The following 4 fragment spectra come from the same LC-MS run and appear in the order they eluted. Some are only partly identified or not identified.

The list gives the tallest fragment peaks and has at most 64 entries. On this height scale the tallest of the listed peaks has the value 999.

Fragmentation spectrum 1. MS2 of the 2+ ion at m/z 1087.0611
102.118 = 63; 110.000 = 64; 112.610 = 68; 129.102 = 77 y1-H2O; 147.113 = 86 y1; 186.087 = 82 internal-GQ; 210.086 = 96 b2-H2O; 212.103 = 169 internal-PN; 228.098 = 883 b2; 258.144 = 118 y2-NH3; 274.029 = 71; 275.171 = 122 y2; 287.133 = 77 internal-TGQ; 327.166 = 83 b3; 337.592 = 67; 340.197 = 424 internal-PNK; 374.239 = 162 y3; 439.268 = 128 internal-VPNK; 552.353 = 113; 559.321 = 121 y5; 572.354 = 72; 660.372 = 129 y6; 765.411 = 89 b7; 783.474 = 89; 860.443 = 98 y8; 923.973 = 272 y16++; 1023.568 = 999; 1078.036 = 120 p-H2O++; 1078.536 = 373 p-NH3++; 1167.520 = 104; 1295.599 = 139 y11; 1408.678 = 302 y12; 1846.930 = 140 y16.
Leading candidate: [+42.0106]-ANVPNKVIQC[+57.0215]FAETGQVQK, 0.60; alternatively other, 0.40

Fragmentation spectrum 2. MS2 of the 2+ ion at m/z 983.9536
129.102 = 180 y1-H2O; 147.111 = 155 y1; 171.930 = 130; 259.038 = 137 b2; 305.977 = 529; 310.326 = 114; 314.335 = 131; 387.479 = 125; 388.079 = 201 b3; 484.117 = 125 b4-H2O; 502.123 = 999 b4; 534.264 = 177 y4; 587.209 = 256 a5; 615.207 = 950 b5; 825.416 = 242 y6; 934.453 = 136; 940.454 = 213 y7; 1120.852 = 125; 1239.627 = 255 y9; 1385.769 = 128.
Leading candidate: C[+39.9949]DENILWLDYKNIC[+57.0215]K, 0.75; alternatively other, 0.25

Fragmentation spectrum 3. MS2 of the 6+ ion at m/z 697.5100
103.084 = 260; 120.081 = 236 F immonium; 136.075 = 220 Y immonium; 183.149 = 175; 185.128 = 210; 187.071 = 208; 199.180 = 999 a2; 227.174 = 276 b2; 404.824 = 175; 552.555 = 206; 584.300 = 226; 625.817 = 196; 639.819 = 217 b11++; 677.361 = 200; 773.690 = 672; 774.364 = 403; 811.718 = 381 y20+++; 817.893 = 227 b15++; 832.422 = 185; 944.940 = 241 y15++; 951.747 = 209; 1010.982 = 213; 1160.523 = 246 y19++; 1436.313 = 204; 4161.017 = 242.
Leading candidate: LLEMNLMHAPQVADAILGN[+0.9840]QMFTHYDRAHIAQLC[+57.0215]EK, 0.35; alternatively LLEMNLMHAPQVADAILGNQMFTHYDRAHIAQ[+0.9840]LC[+57.0215]EK, 0.10; alternatively LLEMNLMHAPQVADAILGNQ[+0.9840]MFTHYDRAHIAQLC[+57.0215]EK, 0.10; alternatively other, 0.45

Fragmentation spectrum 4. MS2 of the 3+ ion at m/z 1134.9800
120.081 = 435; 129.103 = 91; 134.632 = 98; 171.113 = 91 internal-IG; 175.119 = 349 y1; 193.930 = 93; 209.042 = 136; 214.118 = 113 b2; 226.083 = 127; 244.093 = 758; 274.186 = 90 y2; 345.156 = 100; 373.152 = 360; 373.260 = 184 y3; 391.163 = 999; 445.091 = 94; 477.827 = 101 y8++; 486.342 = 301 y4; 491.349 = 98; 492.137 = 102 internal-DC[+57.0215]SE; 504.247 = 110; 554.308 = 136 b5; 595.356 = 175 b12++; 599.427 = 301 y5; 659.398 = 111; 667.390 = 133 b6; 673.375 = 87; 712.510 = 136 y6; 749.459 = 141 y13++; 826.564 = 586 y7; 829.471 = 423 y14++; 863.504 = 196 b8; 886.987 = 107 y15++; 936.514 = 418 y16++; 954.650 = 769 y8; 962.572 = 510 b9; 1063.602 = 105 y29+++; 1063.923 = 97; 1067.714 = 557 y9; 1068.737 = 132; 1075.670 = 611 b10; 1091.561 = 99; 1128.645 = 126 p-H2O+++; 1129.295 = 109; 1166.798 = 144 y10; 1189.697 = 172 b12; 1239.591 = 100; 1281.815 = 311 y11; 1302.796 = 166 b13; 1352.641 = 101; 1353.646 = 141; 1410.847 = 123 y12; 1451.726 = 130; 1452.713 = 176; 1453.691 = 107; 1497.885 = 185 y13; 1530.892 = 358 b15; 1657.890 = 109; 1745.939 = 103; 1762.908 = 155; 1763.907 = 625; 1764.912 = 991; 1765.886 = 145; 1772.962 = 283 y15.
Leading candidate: VNPSRLPVVIGGLLDVDC[+57.0215]SEDVIKNLILVVR isolated at M+1, 0.99

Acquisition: Material from Homo sapiens was analysed. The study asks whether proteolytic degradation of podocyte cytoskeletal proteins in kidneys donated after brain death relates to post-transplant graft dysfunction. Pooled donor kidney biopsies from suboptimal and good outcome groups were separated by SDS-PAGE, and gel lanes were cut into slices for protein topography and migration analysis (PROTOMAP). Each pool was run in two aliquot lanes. Experimental condition: run type: fraction series; material: kidney cortex biopsy, pooled; fraction: gel slice 05. Digestion was done with trypsin. Mass spectrometer used: Q Exactive HF.